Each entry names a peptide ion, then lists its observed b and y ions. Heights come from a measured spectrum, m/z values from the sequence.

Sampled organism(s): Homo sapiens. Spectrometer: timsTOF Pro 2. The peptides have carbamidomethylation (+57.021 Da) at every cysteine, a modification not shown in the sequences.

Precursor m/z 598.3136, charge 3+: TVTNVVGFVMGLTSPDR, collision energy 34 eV
[975.4928,0.174] (y9)
[917.5091,0.826] (b9)
[876.4244,0.835] (y8)
[818.4407,0.574] (b8)
[746.3848,0.287] (y14++)
[745.3839,1.000] (y7)
[689.3634,0.452] (y13++)
[688.3624,0.609] (y6)
[671.3723,0.487] (b7)
[614.3508,0.583] (b6)
[575.2784,0.244] (y5)
[515.2824,0.669] (b5)
[474.2307,0.722] (y4)
[416.2140,0.609] (b4)
[387.1987,0.174] (y3)

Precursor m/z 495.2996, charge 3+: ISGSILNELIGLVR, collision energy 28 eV
[1026.6306,0.872] (y9)
[913.5466,0.598] (y8)
[814.4305,0.385] (b8)
[799.5036,0.410] (y7)
[685.3879,0.786] (b7)
[670.4610,0.897] (y6)
[571.3450,0.385] (b6)
[557.3770,1.000] (y5)
[458.2609,0.889] (b5)
[444.2929,0.094] (y4)
[387.2714,0.923] (y3)
[274.1874,0.376] (y2)

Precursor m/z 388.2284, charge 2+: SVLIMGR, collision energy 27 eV
[688.4174,0.178] (y6)
[589.3490,1.000] (y5)
[476.2650,0.608] (y4)
[363.1809,0.419] (y3)
[300.1918,0.025] (b3)
[232.1404,0.129] (y2)

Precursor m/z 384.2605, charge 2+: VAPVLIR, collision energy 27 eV
[668.4454,0.245] (y6)
[597.4083,0.986] (y5)
[500.3555,1.000] (y4)
[401.2871,0.171] (y3)
[288.2030,0.214] (y2)

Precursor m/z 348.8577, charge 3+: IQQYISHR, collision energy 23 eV
[803.4159,0.784] (y6)
[675.3573,0.512] (y5)
[533.2719,0.568] (b4)
[512.2939,1.000] (y4)
[399.2099,0.672] (y3)
[312.1779,0.792] (y2)

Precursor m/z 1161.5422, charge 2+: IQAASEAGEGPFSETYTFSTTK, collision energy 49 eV
[1465.6846,0.262] (y13)
[1245.5746,0.087] (b13)
[1164.5419,0.340] (y10)
[1158.5426,0.543] (b12)
[1077.5099,0.534] (y9)
[948.4673,0.427] (y8)
[914.4214,0.456] (b10)
[857.4000,0.097] (b9)
[728.3574,0.670] (b8)
[684.3563,0.796] (y6)
[671.3359,0.495] (b7)
[600.2988,0.641] (b6)
[583.3086,0.534] (y5)
[471.2562,0.922] (b5)
[436.2402,0.718] (y4)
[313.1870,1.000] (b3)

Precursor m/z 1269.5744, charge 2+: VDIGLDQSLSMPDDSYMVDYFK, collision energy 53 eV
[1597.6549,0.386] (y13)
[1510.6229,0.071] (y12)
[1379.5824,0.638] (y11)
[1167.5027,0.173] (y9)
[1159.5664,0.346] (b11)
[1052.4757,0.362] (y8)
[1028.5259,0.732] (b10)
[965.4437,0.496] (y7)
[941.4938,0.425] (b9)
[828.4098,0.331] (b8)
[802.3804,0.575] (y6)
[741.3777,0.614] (b7)
[671.3399,0.827] (y5)
[613.3192,0.583] (b6)
[572.2715,0.929] (y4)
[498.2922,0.512] (b5)
[457.2445,0.457] (y3)
[385.2082,0.748] (b4)
[294.1812,0.520] (y2)
[215.1026,1.000] (b2)

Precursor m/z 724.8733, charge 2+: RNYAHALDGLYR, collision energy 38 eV
[1292.6382,0.278] (y11)
[1274.6277,0.435] (b11)
[1178.5953,0.306] (y10)
[1015.5320,0.269] (y9)
[944.4948,0.528] (y8)
[941.4588,0.778] (b8)
[508.2878,1.000] (y4)
[505.2518,0.407] (b4)